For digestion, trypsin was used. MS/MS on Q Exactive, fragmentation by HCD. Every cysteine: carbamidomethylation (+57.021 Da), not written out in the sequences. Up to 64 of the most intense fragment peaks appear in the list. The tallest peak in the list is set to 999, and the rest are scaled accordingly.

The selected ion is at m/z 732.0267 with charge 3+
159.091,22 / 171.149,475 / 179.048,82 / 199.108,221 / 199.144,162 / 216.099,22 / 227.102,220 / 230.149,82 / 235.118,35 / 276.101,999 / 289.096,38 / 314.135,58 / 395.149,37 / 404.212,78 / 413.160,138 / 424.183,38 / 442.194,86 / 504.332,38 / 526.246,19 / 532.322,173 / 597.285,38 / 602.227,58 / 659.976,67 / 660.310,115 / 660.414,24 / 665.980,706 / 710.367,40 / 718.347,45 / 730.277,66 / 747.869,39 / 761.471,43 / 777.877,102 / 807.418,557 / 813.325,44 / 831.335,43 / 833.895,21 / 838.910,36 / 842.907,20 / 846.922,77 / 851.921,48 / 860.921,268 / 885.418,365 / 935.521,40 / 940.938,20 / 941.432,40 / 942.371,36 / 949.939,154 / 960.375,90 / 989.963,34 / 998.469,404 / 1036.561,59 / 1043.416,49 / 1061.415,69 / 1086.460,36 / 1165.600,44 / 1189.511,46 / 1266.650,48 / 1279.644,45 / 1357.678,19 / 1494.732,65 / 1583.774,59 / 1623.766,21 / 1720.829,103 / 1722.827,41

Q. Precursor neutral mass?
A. 2193.058 Da, where the mass equals 3 times (m/z − 1.00728).

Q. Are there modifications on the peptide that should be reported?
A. No, there is none to report.

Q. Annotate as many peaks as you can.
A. 171.15 = a2; 179.05 = y1; 199.11 = int. PE-CO; 199.14 = b2; 216.10 = int. SQ; 227.10 = int. PE; 230.15 = int. TK; 235.12 = int. HP; 276.10 = y2; 289.10 = int. QC; 314.14 = int. PES; 395.15 = y3-H2O; 404.21 = y7(2+); 413.16 = y3; 442.19 = int. PESQ; 526.25 = y4; 532.32 = int. PLAIH; 597.29 = y5; 602.23 = int. PESQC; 665.98 = y17(3+); 710.37 = y6; 730.28 = int. PESQCQ; 777.88 = y13(2+); 807.42 = y7; 885.42 = y15(2+); 935.52 = y8; 940.94 = y16-H2O(2+); 941.43 = y16-NH3(2+); 949.94 = y16(2+); 998.47 = y17(2+); 1036.56 = y9; 1165.60 = y10; 1266.65 = y11

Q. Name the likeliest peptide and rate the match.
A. VVPESQCQTETKPLAIHPC - secure, 99%